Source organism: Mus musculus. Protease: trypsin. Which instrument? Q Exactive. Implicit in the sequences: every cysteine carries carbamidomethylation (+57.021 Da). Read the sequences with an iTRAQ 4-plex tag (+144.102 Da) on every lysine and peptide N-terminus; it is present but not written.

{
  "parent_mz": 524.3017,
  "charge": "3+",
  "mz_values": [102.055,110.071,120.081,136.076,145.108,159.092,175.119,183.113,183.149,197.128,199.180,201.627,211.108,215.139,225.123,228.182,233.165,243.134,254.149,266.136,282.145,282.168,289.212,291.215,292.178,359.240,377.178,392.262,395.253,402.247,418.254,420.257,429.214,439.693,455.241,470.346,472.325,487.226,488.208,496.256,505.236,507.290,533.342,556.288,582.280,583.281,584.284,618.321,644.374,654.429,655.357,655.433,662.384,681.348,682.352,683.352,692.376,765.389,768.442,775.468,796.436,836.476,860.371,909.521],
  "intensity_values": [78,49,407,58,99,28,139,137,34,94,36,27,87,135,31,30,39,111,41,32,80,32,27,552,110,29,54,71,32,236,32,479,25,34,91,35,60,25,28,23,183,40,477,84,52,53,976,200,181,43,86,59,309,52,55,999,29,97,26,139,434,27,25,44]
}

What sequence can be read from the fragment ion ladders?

A neutral mass of 1569.883 Da follows from the precursor at m/z 524.3017 with charge 3+.

y ladder, read from the C-terminal end, beginning with water plus a proton (19.018):
y1 291.215: +272.197 = K(+144.10)
y2 420.257: +129.042 = E
y3 533.342: +113.085 = L/I
y4 662.384: +129.042 = E
y5 775.468: +113.084 = L/I
MH+ - last y ion: 795.42 = a gap, not read here

We read the b series from the N-terminus, starting from a proton (1.007):
b1 292.178: +291.171 = F with the terminal +144.10
b2 455.241: +163.063 = Y
b3 584.284: +129.043 = E
b4 683.352: +99.068 = V
b5 796.436: +113.084 = L/I
b6 909.521: +113.085 = L/I

The peptide that matches is FYEVLLELEK, with a calculated mass of 1569.890 Da. The ladders do not distinguish L from I.

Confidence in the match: very high
Annotated peaks: b4+ (683.352), b3+ (584.284), y1+ (291.215), y2+ (420.257), y3+ (533.342), b5+ (796.436), Imm-F (120.081), y4+ (662.384), y2-H2O+ (402.247), y4-H2O+ (644.374), y5+ (775.468), int LE-CO (215.139), int LE (243.134), b1+ (292.178), whole tag (145.108), b2+ (455.241), a4+ (655.357), a3+ (556.288), Imm-E (102.055), Imm-Y (136.076), b6+ (909.521), int LE-H2O (225.123), y2-H2O++ (201.627), a5+ (768.442)